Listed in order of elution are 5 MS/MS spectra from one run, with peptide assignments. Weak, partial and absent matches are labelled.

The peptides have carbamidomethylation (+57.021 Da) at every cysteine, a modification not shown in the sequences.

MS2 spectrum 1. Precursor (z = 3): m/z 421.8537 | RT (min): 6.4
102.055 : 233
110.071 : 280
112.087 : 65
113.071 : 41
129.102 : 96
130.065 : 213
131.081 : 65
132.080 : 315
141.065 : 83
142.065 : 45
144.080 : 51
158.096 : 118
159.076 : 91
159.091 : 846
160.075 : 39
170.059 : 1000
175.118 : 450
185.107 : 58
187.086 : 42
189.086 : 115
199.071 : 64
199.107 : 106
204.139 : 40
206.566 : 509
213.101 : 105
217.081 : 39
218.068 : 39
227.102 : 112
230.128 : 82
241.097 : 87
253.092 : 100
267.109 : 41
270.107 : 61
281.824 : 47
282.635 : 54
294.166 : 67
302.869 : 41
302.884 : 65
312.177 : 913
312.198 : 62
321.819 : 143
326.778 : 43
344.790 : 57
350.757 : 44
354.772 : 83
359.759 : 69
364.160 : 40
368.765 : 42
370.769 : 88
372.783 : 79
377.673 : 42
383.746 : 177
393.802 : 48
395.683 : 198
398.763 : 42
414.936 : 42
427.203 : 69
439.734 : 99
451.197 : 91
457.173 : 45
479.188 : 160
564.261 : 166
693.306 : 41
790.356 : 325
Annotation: 102.055 (E immonium), 110.071 (H immonium), 112.087 (R-NH3 immonium), 159.091 (W immonium), 175.118 (y1), 230.128 (a2), 282.635 (y4²⁺), 294.166 (y2-H2O), 312.177 (y2), 364.160 (internal-PEH), 395.683 (y6²⁺), 427.203 (y3), 451.197 (y7-H2O²⁺), 479.188 (internal-PEHD), 564.261 (y4), 693.306 (y5), 790.356 (y6)
Putative IDs:
#1 WASEPEHDHR (0.99)
Monoisotopic mass: 1262.5428 Da
Share of listed intensity explained: 45%

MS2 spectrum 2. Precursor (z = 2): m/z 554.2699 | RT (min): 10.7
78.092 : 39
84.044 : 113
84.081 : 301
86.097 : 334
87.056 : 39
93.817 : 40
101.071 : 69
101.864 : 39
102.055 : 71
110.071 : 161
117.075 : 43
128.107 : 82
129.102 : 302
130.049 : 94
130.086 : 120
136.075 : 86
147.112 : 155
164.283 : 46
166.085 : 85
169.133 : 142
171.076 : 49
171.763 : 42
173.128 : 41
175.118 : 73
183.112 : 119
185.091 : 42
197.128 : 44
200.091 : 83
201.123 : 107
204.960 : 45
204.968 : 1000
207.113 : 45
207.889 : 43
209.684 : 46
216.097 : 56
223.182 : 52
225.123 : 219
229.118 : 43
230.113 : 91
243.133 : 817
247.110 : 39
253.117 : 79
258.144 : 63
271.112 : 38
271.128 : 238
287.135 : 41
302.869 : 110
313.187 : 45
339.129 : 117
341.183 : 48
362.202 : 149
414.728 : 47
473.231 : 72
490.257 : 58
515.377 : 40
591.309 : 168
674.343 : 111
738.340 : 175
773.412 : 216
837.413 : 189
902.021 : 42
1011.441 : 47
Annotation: 84.044 (Q-NH3 immonium), 84.081 (K-NH3 immonium), 86.097 (L/I immonium), 101.071 (Q immonium), 129.102 (y1-H2O), 130.049 (a1), 130.086 (y1-NH3), 147.112 (y1), 243.133 (a2), 253.117 (b2-H2O), 258.144 (y2-NH3), 271.128 (b2), 362.202 (y3), 473.231 (y4-NH3), 490.257 (y4), 591.309 (y5), 674.343 (y6-CH4SO), 738.340 (y6), 773.412 (y7-CH4SO), 837.413 (y7)
Putative IDs:
#1 [+42.0106]-DIVM[+15.9949]TQSQK (0.99)
Monoisotopic mass: 1106.5278 Da
Share of listed intensity explained: 51%

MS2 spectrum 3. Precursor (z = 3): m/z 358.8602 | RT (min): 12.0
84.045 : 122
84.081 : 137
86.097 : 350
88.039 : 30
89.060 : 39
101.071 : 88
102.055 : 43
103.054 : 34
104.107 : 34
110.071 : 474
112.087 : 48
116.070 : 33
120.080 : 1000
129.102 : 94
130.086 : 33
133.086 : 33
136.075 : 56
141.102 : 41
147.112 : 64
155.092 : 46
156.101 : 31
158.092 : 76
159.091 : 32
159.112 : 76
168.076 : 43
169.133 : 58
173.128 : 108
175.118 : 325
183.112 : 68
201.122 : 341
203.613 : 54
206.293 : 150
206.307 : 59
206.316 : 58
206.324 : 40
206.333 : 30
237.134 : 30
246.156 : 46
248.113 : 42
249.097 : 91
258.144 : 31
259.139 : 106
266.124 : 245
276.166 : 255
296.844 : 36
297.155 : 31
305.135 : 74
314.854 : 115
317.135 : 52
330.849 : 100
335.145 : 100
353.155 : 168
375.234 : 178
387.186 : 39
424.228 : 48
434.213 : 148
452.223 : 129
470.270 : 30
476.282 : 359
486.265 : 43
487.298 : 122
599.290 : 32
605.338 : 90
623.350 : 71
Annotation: 84.045 (Q-NH3 immonium), 101.071 (Q immonium), 110.071 (H immonium), 112.087 (R-NH3 immonium), 120.080 (F immonium), 158.092 (y1-NH3), 168.076 (b3-H2O²⁺), 173.128 (internal-TV-CO), 175.118 (y1), 183.112 (internal-TV-H2O), 201.122 (internal-TV), 248.113 (b2-H2O), 249.097 (b2-NH3), 259.139 (y2-NH3), 266.124 (b2), 276.166 (y2), 335.145 (b3-H2O), 353.155 (b3), 375.234 (y3), 424.228 (a4), 434.213 (b4-H2O), 452.223 (b4), 476.282 (y4), 599.290 (b5), 605.338 (y5-H2O), 623.350 (y5)
Putative IDs:
#1 HQSVFTVTR (0.99)
Monoisotopic mass: 1073.5618 Da
Share of listed intensity explained: 66%

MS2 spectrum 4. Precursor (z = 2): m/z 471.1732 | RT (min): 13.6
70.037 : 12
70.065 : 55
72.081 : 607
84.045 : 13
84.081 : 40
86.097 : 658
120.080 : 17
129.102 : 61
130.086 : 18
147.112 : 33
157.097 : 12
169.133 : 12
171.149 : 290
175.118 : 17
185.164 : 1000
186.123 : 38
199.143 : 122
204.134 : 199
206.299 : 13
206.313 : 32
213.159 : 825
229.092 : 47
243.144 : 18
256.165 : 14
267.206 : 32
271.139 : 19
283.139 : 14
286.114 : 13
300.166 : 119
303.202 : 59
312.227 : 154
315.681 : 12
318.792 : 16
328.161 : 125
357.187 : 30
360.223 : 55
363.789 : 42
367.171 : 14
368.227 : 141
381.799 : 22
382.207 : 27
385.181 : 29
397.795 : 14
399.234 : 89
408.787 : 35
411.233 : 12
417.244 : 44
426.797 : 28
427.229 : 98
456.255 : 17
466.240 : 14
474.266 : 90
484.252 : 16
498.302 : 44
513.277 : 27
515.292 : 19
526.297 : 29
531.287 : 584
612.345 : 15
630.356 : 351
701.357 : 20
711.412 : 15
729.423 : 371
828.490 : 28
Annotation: -
Putative IDs: no confident match

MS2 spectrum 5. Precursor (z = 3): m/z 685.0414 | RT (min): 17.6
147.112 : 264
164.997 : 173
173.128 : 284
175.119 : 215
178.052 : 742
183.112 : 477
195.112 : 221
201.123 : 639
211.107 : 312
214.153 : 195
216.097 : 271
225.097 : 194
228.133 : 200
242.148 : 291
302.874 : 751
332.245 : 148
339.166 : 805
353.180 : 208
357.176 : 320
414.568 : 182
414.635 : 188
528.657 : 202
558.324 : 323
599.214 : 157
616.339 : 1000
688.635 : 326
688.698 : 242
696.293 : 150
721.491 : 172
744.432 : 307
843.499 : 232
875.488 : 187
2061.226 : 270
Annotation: -
Putative IDs: unknown

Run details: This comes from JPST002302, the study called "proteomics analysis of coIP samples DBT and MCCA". Sample: Mus musculus. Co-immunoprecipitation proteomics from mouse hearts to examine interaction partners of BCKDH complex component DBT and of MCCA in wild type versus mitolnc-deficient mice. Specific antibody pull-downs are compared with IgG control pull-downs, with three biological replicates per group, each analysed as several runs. Sample conditions: genotype: wild type; treatment: IgG control pull-down. Digestion enzyme: trypsin. The measurements used Q Exactive as the mass spectrometer and HCD for fragmentation.